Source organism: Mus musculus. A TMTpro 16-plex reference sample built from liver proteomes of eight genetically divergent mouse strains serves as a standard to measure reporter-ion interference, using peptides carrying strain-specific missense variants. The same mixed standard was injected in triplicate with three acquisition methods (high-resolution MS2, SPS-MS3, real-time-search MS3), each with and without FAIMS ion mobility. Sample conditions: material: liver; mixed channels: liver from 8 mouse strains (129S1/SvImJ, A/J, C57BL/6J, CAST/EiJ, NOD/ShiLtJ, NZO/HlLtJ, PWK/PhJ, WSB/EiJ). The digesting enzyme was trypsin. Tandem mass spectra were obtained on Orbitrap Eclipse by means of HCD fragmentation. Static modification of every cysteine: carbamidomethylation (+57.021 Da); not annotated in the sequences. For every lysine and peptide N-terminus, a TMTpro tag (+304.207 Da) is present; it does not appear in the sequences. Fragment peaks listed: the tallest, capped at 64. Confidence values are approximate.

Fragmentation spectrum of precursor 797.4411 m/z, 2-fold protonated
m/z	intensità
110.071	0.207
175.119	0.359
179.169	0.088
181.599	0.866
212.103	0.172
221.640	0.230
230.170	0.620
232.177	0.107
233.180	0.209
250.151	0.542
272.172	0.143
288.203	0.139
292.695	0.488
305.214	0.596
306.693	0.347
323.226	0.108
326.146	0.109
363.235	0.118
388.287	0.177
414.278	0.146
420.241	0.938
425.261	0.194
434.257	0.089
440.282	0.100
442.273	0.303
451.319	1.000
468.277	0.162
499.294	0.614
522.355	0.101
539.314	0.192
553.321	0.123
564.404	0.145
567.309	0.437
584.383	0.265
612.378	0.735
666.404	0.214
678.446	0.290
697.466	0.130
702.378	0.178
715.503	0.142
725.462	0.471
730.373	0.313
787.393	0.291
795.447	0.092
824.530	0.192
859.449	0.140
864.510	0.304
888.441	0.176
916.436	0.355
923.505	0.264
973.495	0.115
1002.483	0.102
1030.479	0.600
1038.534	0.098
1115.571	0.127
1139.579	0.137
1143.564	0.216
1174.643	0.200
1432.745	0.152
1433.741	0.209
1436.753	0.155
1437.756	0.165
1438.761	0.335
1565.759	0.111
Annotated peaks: whole tag at 305.214 | b1 at 420.241 | y1 at 451.319 | a2 at 539.314 | y2 at 564.404 | b2 at 567.309 | y3 at 678.446 | a3 at 702.378 | b3 at 730.373 | b4 at 787.393 | y5 at 864.510 | a5 at 888.441 | b5 at 916.436 | a6 at 1002.483 | b6 at 1030.479 | a7 at 1115.571 | b7 at 1143.564 | y7 at 1174.643
Candidates:
* DFYGENIK - 99%
Modified residues: only the fixed ones
Molecular formula: C61[13C]14H114N12[15N]4O21
Calculated mass: 1592.8696 Da
Error: -1.2 ppm
Bond coverage: 7 of 7
Neutral mass: 1592.868 Da
Order taken from the database: none